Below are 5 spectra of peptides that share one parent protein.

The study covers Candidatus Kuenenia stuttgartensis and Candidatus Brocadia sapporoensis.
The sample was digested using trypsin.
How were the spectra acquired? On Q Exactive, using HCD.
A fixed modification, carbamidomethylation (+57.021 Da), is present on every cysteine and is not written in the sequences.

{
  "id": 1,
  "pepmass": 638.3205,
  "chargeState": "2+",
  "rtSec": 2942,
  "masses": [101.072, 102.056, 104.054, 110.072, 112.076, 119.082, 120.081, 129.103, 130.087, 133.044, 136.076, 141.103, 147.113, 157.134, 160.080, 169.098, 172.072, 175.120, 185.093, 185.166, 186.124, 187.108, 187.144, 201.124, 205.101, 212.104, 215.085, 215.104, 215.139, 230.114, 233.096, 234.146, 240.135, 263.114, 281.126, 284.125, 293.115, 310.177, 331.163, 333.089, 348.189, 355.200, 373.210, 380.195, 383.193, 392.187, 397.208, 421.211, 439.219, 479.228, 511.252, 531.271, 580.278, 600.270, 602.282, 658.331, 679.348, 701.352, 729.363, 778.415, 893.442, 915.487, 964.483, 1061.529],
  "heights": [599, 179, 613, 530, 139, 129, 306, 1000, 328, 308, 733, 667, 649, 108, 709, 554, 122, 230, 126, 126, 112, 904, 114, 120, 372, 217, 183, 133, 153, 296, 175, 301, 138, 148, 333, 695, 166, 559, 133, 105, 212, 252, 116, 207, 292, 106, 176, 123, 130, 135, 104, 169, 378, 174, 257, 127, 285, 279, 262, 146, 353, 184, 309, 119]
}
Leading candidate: DVPADVVTMNSK, 99%
Peak assignments: 104.054 (imm M) | 129.103 (y1-18) | 130.087 (y1-17) | 147.113 (y1) | 187.108 (a2) | 215.104 (b2) | 234.146 (y2) | 284.125 (internal PAD) | 331.163 (y3-17) | 348.189 (y3) | 355.200 (a4) | 383.193 (b4) | 479.228 (y4) | 531.271 (y10^2+) | 580.278 (y5) | 679.348 (y6) | 778.415 (y7) | 893.442 (y8) | 964.483 (y9) | 1061.529 (y10)
Probably co-isolated: MTQTIVYEYK/2 at m/z 638.32, with 233.096 (b2) | 310.177 (y2) | 439.219 (y3) | 602.282 (y4) | 701.352 (y5) | 915.487 (y7)

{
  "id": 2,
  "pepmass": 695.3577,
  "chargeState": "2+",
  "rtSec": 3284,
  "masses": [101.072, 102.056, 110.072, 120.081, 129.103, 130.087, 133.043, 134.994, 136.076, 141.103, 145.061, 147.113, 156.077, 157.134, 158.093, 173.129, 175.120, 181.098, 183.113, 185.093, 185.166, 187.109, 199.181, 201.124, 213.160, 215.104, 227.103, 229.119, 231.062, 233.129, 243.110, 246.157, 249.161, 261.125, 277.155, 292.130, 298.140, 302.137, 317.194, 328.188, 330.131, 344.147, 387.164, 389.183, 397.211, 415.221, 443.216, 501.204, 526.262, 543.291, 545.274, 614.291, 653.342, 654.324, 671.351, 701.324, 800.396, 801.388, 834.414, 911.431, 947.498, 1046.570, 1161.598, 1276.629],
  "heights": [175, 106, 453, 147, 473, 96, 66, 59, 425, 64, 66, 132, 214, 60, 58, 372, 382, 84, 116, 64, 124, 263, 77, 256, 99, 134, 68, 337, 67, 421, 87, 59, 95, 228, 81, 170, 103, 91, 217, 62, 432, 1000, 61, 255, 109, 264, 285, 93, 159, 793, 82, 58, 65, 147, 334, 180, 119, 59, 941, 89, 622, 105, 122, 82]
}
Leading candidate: IDDVLYQPEAAR, 99%
Peak assignments: 101.072 (imm Q) | 102.056 (imm E) | 136.076 (imm Y) | 158.093 (y1-17) | 175.120 (y1) | 185.166 (internal VL-28) | 187.109 (internal DV-28) | 201.124 (a2) | 213.160 (internal VL) | 215.104 (internal DV) | 227.103 (internal PE) | 229.119 (b2) | 231.062 (internal DD) | 246.157 (y2) | 249.161 (internal LY-28) | 277.155 (internal LY) | 292.130 (internal YQ) | 298.140 (internal PEA) | 317.194 (y3) | 328.188 (internal DVL) | 330.131 (internal DDV) | 344.147 (b3) | 389.183 (internal YQP) | 415.221 (a4) | 443.216 (b4) | 526.262 (y5-17) | 543.291 (y5) | 653.342 (y6-18) | 654.324 (y6-17) | 671.351 (y6) | 834.414 (y7) | 947.498 (y8) | 1046.570 (y9) | 1161.598 (y10) | 1276.629 (y11)

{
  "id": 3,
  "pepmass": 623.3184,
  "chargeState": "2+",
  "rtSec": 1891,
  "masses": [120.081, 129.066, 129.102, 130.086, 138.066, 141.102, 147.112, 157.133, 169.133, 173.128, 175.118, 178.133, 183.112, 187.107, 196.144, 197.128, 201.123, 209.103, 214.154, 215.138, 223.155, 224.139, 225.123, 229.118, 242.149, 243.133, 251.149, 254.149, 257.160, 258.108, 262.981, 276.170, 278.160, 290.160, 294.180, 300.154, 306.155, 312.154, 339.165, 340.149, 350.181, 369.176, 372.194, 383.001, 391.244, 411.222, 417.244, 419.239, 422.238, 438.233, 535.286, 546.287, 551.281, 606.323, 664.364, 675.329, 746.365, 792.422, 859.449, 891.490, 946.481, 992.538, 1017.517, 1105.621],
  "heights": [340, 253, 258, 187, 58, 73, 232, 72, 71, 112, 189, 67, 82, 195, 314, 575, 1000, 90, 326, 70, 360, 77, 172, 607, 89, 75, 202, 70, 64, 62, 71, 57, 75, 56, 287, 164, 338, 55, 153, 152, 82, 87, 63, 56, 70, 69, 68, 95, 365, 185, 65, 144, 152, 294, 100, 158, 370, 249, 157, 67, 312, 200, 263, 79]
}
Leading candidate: DLASLAEELER, 99%
Peak assignments: 175.118 (y1) | 201.123 (a2) | 229.118 (b2) | 300.154 (b3) | 369.176 (b4-18) | 417.244 (y3) | 546.287 (y4) | 675.329 (y5) | 746.365 (y6) | 859.449 (y7) | 946.481 (y8) | 1017.517 (y9)

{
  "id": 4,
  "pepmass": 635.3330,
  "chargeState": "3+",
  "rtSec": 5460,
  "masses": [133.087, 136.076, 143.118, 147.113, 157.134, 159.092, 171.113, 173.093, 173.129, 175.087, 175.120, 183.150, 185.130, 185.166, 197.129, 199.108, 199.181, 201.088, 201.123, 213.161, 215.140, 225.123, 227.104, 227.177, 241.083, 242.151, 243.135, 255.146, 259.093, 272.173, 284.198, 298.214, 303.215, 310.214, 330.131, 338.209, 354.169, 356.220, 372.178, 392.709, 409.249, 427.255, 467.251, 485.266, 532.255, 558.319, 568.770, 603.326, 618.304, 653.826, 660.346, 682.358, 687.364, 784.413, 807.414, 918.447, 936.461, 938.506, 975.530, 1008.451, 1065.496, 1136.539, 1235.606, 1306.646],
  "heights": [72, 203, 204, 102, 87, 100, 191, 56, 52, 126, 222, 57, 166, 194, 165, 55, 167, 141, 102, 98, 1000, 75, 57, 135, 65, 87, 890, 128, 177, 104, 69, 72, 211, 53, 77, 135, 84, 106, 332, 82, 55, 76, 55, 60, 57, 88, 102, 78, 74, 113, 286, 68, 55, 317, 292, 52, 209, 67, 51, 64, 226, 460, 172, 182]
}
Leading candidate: LEELIAVAEEFGGQDRK, 99%
Peak assignments: 143.118 (internal AV-28) | 147.113 (y1) | 157.134 (internal IA-28) | 171.113 (internal AV) | 173.093 (internal AE-28) | 185.130 (internal IA) | 199.181 (internal LI-28) | 201.088 (internal AE) | 215.140 (a2) | 225.123 (b2-18) | 227.177 (internal LI) | 241.083 (internal EE-18) | 242.151 (internal AVA) | 243.135 (b2) | 259.093 (internal EE) | 284.198 (internal IAV) | 298.214 (internal LIA) | 303.215 (y2) | 330.131 (internal AEE) | 338.209 (internal ELI-18) | 354.169 (b3-18) | 356.220 (internal ELI) | 372.178 (b3) | 427.255 (internal ELIA) | 467.251 (b4-18) | 485.266 (b4) | 568.770 (y10^2+) | 603.326 (y5) | 618.304 (y11^2+) | 653.826 (y12^2+) | 660.346 (y6) | 807.414 (y7) | 918.447 (y8-18) | 936.461 (y8) | 1065.496 (y9) | 1136.539 (y10) | 1235.606 (y11) | 1306.646 (y12)

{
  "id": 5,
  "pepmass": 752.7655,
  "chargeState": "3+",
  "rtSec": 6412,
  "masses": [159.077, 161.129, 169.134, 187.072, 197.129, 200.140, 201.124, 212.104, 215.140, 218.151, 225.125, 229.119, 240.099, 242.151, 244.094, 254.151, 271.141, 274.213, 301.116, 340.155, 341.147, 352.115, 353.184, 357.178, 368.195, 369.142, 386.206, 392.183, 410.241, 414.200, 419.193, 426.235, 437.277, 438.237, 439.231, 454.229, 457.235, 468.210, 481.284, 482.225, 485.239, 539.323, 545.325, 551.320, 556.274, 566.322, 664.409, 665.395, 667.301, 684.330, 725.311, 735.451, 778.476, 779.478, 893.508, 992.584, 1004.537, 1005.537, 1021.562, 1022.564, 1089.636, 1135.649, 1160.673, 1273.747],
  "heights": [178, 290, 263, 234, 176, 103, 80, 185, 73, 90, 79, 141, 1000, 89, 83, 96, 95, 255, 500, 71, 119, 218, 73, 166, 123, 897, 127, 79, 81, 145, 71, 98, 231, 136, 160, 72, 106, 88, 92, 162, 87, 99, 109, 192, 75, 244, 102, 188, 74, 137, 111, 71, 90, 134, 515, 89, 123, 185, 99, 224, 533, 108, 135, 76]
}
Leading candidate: DANIAAGAISVLAPVGTAILGYAK, 99%
Peak assignments: 159.077 (a2) | 187.072 (b2) | 200.140 (y2-18) | 201.124 (y2-17) | 218.151 (y2) | 242.151 (internal GAI) | 254.151 (internal PVG) | 271.141 (internal AAGA) | 301.116 (b3) | 386.206 (a4) | 410.241 (y8-17^2+) | 414.200 (b4) | 426.235 (internal PVGTA) | 438.237 (y4) | 468.210 (b5-17) | 485.239 (b5) | 539.323 (internal PVGTAI) | 545.325 (y11^2+) | 551.320 (y5) | 556.274 (b6) | 664.409 (y6) | 667.301 (b8-17) | 684.330 (b8) | 735.451 (y7) | 893.508 (y9) | 992.584 (y10) | 1089.636 (y11) | 1160.673 (y12) | 1273.747 (y13)

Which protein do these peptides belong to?
Regulator of nucleoside diphosphate kinase (rnk, Q1PZ96, Kuenenia stuttgartiensis).

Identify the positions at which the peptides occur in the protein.
LEELIAVAEEFGGQDRK (17-33), DLASLAEELER (34-44), DVPADVVTMNSK (52-63), DANIAAGAISVLAPVGTAILGYAK (84-107), IDDVLYQPEAAR (124-135).

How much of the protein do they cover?
A total of 76 of 139 residues (55%).